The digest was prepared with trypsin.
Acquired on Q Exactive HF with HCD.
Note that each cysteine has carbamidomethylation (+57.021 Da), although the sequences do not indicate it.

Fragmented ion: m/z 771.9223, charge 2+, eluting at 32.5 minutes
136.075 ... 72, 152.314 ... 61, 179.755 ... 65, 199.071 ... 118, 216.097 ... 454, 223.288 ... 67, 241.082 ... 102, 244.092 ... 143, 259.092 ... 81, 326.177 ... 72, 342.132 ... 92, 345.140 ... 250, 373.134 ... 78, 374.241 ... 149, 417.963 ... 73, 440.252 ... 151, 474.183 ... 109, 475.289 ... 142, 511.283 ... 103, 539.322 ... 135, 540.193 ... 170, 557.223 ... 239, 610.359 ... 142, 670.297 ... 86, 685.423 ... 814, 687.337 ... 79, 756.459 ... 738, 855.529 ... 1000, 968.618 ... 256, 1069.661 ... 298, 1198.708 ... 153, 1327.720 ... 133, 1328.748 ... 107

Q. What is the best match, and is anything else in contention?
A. TNEETIVAPLTGAVK, probability 0.99

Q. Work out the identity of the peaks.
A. y9 (855.529) | y7 (685.423) | y8 (756.459) | b2 (216.097) | y11 (1069.661) | y10 (968.618) | b3 (345.140) | b5-H2O (557.223) | y12 (1198.708) | internal PLTGA (440.252) | y4 (374.241) | internal NE (244.092) | y5 (475.289) | internal PLTGAV (539.322) | b2-NH3 (199.071) | b4 (474.183) | internal EE-H2O (241.082) | b6-H2O (670.297) | internal EE (259.092) | internal NEE (373.134)